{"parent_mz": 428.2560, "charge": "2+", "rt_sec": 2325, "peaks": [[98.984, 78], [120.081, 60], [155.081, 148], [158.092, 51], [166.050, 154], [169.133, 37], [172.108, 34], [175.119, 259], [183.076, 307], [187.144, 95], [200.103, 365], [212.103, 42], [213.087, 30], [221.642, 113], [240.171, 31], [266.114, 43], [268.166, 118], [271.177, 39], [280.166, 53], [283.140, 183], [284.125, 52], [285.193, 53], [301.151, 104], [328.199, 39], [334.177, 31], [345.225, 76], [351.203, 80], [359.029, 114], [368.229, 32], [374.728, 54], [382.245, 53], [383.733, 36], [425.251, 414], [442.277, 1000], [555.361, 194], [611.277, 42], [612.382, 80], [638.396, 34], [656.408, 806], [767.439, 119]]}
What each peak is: 155.081 int. PG | 158.092 y1-NH3 | 172.108 a2 | 175.119 y1 | 183.076 b2-NH3 | 200.103 b2 | 221.642 y4++ | 268.166 int. LPG | 271.177 y2-NH3 | 283.140 b3-H2O | 284.125 b3-NH3 | 301.151 b3 | 328.199 y3-NH3 | 345.225 y3 | 383.733 y7-H2O++ | 425.251 y4-NH3 | 442.277 y4 | 555.361 y5 | 638.396 y6-H2O | 656.408 y6 | 767.439 y7-NH3
Top hit: AQTLPGLR (confidence 0.99)
Modified residues: none
Theoretical neutral mass: 854.4974 Da
Error: +0.1 ppm
Protein: Protein Niban 3 (NIBAN3, Q86XR2)
Protein positions: 284-291
Taxon: Homo sapiens
Order taken from the database: A1-Q2, G6-L7

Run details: This one is from Homo sapiens. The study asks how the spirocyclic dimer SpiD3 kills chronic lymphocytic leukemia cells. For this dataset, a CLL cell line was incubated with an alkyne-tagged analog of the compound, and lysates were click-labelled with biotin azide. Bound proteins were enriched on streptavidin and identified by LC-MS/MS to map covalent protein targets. The sample: strain: OSU-CLL; material: cells; treatment: alkyne-tagged analog 19; time: 2 h; extract: click-chemistry biotin azide streptavidin pull-down, tryptic digest. Proteins were subjected to digestion with trypsin. The instrument was Orbitrap Fusion Lumos, and the fragmentation method was HCD.